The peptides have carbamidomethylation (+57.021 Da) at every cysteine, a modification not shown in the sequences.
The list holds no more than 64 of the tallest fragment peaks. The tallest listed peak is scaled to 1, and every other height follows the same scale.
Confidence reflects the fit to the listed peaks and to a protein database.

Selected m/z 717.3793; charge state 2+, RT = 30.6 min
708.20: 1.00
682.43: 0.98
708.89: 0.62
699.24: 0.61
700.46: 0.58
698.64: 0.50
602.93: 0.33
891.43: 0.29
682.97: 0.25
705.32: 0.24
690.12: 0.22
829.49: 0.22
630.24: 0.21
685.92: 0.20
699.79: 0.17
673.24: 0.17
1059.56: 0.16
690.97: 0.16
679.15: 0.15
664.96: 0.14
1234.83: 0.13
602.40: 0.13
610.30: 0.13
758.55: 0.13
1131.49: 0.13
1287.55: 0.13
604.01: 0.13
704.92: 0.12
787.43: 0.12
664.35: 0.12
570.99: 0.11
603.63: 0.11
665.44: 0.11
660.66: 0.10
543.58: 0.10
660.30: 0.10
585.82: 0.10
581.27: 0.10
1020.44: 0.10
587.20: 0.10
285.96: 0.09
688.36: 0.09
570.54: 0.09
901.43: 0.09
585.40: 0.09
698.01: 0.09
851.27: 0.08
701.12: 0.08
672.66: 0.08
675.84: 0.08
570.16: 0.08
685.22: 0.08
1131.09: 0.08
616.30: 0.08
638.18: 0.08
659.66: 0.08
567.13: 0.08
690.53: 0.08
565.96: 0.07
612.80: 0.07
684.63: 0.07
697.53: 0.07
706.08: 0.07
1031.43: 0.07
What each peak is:
y6	630.24
y7 +K	758.55
y8 +A	829.49
y10 +TE	1059.56
y11^2 +A	565.96
b13	1287.55
b3-H2O	285.96
b6-H2O	587.20
b8-NH3	787.43
precursor-H2O^2	708.20
Match: SSEATEAKEAVAIK 90%
Monoisotopic mass: 1432.7409 Da
Intensity explained: 20%
Bond coverage: 6 of 13
Stretches of unproven order: S1-E3, T5-E6, E9-I13

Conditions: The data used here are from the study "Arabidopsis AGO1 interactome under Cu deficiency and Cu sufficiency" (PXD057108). organism=Arabidopsis thaliana. Sample details: strain: Col-0; material: seedlings; time: 12 days growth; extract: Strep-Tactin affinity purification of TST-AGO1 complexes. Digestion of the proteins employed trypsin. The spectra come from Orbitrap Fusion, and fragmentation was by CID. Fragment m/z values are accurate only to about 0.5.